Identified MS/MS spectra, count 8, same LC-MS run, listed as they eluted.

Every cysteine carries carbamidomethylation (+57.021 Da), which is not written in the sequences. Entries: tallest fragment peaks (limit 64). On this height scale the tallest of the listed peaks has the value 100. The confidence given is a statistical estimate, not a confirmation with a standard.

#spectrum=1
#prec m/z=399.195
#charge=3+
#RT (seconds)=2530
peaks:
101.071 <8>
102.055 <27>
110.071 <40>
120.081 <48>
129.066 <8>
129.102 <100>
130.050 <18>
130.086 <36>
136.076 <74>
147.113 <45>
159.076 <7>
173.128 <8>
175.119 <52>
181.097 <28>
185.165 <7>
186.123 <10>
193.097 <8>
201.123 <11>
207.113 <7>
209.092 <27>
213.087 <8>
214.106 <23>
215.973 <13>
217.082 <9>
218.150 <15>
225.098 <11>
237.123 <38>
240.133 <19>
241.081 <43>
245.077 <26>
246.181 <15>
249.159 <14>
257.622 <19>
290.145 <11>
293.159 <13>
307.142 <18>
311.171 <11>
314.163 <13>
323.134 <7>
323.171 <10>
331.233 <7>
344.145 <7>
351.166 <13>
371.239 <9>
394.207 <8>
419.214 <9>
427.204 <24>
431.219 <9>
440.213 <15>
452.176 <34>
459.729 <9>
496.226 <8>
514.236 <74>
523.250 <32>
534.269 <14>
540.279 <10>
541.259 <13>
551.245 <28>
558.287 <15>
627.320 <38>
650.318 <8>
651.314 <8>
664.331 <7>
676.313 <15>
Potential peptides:
* QPDEVLSHDR - 0.99
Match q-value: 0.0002 | Stretches of unproven order: Q1-V5
Fragment assignments: 101.071: a_1 | 102.055: E immonium | 110.071: H immonium | 175.119: y_1 | 209.092: b_2-NH3 | 214.106: y_3²⁺ | 257.622: y_4²⁺ | 290.145: y_2 | 314.163: y_5²⁺ | 323.134: b_3-H2O | 344.145: internal DEV | 419.214: y_7-H2O²⁺ | 427.204: y_3 | 452.176: b_4-H2O | 496.226: y_4-H2O | 514.236: y_4 | 551.245: b_5-H2O | 627.320: y_5 | 664.331: b_6-H2O

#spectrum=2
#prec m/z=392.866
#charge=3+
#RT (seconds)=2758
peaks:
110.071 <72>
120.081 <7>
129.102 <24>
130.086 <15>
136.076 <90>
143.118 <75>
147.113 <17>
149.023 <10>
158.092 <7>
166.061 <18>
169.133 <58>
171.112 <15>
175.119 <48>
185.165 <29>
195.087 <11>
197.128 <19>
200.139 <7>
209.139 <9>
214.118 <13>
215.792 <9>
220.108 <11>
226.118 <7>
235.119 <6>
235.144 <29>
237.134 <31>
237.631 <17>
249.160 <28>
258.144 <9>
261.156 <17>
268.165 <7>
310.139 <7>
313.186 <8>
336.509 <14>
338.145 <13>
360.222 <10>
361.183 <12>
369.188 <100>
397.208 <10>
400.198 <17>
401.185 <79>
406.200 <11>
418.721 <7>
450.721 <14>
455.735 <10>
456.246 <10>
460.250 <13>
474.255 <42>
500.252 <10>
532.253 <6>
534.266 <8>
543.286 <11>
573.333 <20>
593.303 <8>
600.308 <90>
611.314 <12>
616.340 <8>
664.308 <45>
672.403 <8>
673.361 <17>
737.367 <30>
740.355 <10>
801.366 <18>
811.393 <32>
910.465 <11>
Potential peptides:
* LYVHGM[Oxidation]VGER - 0.99
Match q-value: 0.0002 | Stretches of unproven order: G5-M6, G8-E9
Fragment assignments: 110.071: H immonium | 136.076: Y immonium | 158.092: y_1-NH3 | 175.119: y_1 | 249.160: a_2 | 361.183: y_3 | 369.188: y_7-CH4SO²⁺ | 400.198: internal YVH | 401.185: y_7²⁺ | 418.721: y_8-CH4SO²⁺ | 450.721: y_8²⁺ | 460.250: y_4 | 500.252: y_9-CH4SO²⁺ | 532.253: y_9²⁺ | 543.286: y_5-CH4SO | 600.308: y_6-CH4SO | 664.308: y_6 | 737.367: y_7-CH4SO | 801.366: y_7

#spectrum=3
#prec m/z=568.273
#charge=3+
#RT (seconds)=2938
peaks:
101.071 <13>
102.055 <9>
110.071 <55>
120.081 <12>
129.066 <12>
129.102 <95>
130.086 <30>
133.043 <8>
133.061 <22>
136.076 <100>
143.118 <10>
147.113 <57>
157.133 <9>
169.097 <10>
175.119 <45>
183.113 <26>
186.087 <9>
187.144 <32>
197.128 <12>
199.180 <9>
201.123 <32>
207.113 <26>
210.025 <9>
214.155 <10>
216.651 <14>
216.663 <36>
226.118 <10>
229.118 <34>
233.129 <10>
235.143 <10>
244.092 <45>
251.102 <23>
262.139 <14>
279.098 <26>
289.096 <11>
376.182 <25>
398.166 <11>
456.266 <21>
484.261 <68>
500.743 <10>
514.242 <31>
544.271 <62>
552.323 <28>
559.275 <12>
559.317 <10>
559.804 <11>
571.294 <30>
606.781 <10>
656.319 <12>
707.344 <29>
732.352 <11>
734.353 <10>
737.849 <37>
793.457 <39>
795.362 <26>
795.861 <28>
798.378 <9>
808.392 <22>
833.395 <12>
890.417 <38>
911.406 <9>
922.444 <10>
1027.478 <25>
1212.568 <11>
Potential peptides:
* IDYVNAHGTSTPANDK - 0.99
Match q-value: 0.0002 | Stretches of unproven order: N5-A6, S10-T11, P12-A13
Fragment assignments: 110.071: H immonium | 129.102: y_1-H2O | 130.086: y_1-NH3 | 136.076: Y immonium | 147.113: y_1 | 169.097: internal PA | 186.087: internal NA | 201.123: a_2 | 229.118: b_2 | 251.102: internal DY-CO | 262.139: y_2 | 279.098: internal DY | 376.182: y_3 | 398.166: internal PAND | 514.242: y_10²⁺ | 544.271: y_5 | 606.781: y_12²⁺ | 656.319: y_13²⁺ | 732.352: y_7 | 737.849: y_14²⁺ | 795.362: y_15²⁺ | 795.861: y_15²⁺ iso1 | 833.395: y_8 | 890.417: y_9 | 1027.478: y_10 | 1212.568: y_12

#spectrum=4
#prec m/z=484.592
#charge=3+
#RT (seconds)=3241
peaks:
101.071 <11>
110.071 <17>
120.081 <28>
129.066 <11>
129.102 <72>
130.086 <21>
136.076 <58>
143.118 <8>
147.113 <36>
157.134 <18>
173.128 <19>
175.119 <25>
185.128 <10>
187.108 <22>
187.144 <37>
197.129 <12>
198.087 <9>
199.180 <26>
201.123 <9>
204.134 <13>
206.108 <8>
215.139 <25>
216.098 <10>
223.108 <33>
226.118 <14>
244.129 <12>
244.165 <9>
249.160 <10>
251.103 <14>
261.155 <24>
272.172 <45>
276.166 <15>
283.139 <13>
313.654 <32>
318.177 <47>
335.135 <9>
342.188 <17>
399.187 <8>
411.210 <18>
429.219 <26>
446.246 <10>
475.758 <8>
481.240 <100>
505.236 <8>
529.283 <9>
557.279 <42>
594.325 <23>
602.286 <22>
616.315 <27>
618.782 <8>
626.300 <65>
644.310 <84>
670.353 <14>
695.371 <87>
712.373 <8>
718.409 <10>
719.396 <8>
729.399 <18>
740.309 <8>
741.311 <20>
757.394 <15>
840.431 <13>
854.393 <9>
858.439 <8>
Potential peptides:
* RNASQSITIYGNK - 0.99
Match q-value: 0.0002 | Stretches of unproven order: R1-A3
Fragment assignments: 101.071: Q immonium | 129.102: y_1-H2O | 130.086: y_1-NH3 | 136.076: Y immonium | 147.113: y_1 | 173.128: internal SI-CO | 187.144: internal IT-CO | 197.129: internal IT-H2O | 198.087: internal SQ-H2O | 201.123: internal SI | 206.108: b_4-H2O²⁺ | 215.139: internal IT | 216.098: internal SQ | 244.129: y_2-NH3 | 261.155: y_2 | 313.654: b_6-H2O²⁺ | 318.177: y_3 | 335.135: internal YGN | 342.188: b_3 | 411.210: b_4-H2O | 429.219: b_4 | 481.240: y_4 | 529.283: a_5 | 557.279: b_5 | 594.325: y_5 | 616.315: a_6 | 626.300: b_6-H2O | 644.310: b_6 | 695.371: y_6 | 729.399: a_7 | 757.394: b_7 | 840.431: b_8-H2O | 858.439: b_8

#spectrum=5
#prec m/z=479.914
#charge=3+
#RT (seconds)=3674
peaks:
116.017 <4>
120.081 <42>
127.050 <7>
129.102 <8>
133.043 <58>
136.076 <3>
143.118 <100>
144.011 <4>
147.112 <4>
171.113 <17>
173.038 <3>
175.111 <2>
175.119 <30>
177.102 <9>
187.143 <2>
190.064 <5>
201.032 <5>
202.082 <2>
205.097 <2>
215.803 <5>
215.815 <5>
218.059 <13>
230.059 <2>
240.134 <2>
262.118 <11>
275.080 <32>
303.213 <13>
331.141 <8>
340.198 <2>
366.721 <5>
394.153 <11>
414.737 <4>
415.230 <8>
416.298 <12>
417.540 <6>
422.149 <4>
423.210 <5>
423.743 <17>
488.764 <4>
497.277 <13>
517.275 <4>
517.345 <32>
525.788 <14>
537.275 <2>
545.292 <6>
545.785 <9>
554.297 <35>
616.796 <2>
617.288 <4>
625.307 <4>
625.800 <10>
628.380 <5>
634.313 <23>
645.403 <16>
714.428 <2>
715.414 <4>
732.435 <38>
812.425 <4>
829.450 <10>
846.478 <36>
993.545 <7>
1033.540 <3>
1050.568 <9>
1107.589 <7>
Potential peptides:
* GLCGGFNSQTIKR - 0.99
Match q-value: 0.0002 | Stretches of unproven order: G1-L2
Fragment assignments: 120.081: F immonium | 133.043: C(cam) immonium | 143.118: a_2 | 171.113: b_2 | 175.119: y_1 | 177.102: internal GF-CO | 190.064: internal CG-CO | 202.082: internal NS | 205.097: internal GF | 218.059: internal CG | 262.118: internal FN | 275.080: internal CGG | 303.213: y_2 | 331.141: b_3 | 366.721: y_6²⁺ | 414.737: y_7-H2O²⁺ | 415.230: y_7-NH3²⁺ | 416.298: y_3 | 422.149: internal CGGF | 423.210: y_11³⁺ | 423.743: y_7²⁺ | 488.764: y_8-NH3²⁺ | 497.277: y_8²⁺ | 517.275: y_9-NH3²⁺ | 517.345: y_4 | 525.788: y_9²⁺ | 545.292: y_10-H2O²⁺ | 545.785: y_10-NH3²⁺ | 554.297: y_10²⁺ | 625.307: y_11-H2O²⁺ | 625.800: y_11-NH3²⁺ | 628.380: y_5-NH3 | 634.313: y_11²⁺ | 645.403: y_5 | 714.428: y_6-H2O | 715.414: y_6-NH3 | 732.435: y_6 | 829.450: y_7-NH3 | 846.478: y_7 | 993.545: y_8 | 1033.540: y_9-NH3 | 1050.568: y_9 | 1107.589: y_10

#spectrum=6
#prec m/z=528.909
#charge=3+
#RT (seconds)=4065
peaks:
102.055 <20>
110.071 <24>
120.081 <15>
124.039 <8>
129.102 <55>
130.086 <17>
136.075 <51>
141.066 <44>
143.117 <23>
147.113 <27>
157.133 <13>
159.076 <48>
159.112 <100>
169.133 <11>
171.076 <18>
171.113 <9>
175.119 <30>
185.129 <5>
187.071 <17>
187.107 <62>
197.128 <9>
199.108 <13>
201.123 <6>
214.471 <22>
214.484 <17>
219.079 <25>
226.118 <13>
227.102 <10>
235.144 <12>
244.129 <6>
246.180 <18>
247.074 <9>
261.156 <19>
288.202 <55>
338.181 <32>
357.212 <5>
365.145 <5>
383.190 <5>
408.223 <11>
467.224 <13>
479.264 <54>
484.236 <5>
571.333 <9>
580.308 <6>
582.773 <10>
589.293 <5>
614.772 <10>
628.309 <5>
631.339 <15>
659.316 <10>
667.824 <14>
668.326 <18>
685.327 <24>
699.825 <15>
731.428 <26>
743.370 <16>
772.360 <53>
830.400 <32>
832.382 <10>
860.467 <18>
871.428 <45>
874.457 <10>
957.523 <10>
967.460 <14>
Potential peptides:
* GEGIM[Oxidation]NHSYLEYR - 0.99
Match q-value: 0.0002 | Stretches of unproven order: G1-E2, G3-I4, M5-N6
Fragment assignments: 102.055: E immonium | 110.071: H immonium | 136.075: Y immonium | 159.076: a_2 | 175.119: y_1 | 187.071: b_2 | 338.181: y_2 | 467.224: y_3 | 484.236: y_7²⁺ | 580.308: y_4 | 582.773: y_9-CH4SO²⁺ | 614.772: y_9²⁺ | 667.824: y_11-CH4SO²⁺ | 668.326: y_11-CH4SO²⁺ iso1 | 699.825: y_11²⁺ | 743.370: y_5 | 830.400: y_6 | 967.460: y_7

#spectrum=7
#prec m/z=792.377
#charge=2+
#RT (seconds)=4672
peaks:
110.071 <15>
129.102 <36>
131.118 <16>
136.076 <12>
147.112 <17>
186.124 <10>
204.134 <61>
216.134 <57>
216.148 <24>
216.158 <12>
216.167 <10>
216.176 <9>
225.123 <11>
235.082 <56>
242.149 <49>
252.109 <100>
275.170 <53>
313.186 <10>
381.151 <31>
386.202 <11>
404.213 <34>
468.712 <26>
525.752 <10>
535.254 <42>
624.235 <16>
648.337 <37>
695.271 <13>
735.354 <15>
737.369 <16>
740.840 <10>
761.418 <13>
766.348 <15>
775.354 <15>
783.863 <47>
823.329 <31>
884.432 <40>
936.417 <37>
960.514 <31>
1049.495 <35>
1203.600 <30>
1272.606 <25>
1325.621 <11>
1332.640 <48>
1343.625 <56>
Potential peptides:
* NHENEAQIIMEAGK - 0.99
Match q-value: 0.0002 | Stretches of unproven order: N4-E5
Fragment assignments: 110.071: H immonium | 129.102: y_1-H2O | 147.112: y_1 | 186.124: y_2-H2O | 204.134: y_2 | 235.082: b_2-NH3 | 242.149: internal QI | 252.109: b_2 | 275.170: y_3 | 313.186: internal AQI | 381.151: b_3 | 386.202: y_4-H2O | 404.213: y_4 | 468.712: b_8²⁺ | 535.254: y_5 | 624.235: b_5 | 648.337: y_6 | 695.271: b_6 | 735.354: y_13²⁺ | 761.418: y_7 | 783.863: prec-NH3²⁺ | 823.329: b_7 | 936.417: b_8 | 960.514: y_9 | 1049.495: b_9 | 1203.600: y_11 | 1332.640: y_12

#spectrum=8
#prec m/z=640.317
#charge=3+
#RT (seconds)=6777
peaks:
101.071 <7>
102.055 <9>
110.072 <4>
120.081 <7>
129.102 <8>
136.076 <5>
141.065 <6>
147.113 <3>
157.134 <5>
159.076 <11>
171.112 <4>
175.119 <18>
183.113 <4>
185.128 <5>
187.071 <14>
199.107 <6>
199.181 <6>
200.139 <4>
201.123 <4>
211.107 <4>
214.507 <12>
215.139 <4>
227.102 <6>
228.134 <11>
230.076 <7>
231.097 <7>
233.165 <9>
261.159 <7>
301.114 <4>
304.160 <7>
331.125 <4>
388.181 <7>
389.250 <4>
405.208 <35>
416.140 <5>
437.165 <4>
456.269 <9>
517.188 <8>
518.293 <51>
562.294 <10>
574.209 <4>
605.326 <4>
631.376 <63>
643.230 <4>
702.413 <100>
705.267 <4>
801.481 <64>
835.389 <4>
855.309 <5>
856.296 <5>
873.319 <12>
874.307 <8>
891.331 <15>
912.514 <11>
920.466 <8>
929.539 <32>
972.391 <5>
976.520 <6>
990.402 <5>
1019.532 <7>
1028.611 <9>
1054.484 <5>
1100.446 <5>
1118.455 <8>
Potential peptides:
* GENDTGSTEVQVALITER - 0.98
Stretches of unproven order: G1-E2, S7-E9
Fragment assignments: 101.071: Q immonium | 102.055: E immonium | 157.134: internal AL-CO | 159.076: a_2 | 171.112: internal VA | 175.119: y_1 | 185.128: internal AL | 187.071: b_2 | 200.139: internal VQ-CO | 215.139: internal IT | 228.134: internal VQ | 230.076: internal ND | 231.097: internal TE | 301.114: b_3 | 304.160: y_2 | 331.125: internal NDT | 388.181: y_3-NH3 | 405.208: y_3 | 416.140: b_4 | 456.269: y_8-H2O²⁺ | 517.188: b_5 | 518.293: y_4 | 574.209: b_6 | 631.376: y_5 | 643.230: b_7-H2O | 702.413: y_6 | 801.481: y_7 | 873.319: b_9-H2O | 874.307: b_9-NH3 | 891.331: b_9 | 912.514: y_8-NH3 | 929.539: y_8 | 972.391: b_10-H2O | 990.402: b_10 | 1028.611: y_9 | 1100.446: b_11-H2O | 1118.455: b_11

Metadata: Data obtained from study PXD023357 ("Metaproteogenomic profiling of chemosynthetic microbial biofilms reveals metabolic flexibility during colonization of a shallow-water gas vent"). The sample: organism: microbial mat metagenome (Epsilon- and Gammaproteobacteria); material: filamentous microbial biofilm; setting: shallow-water marine gas vent, about 3 m depth; extract: total protein, Laemmli buffer and urea, in-gel trypsin digest; method: label-free nanoLC-MS/MS, C18, Q Exactive HF, data-dependent acquisition. Proteolysis: trypsin.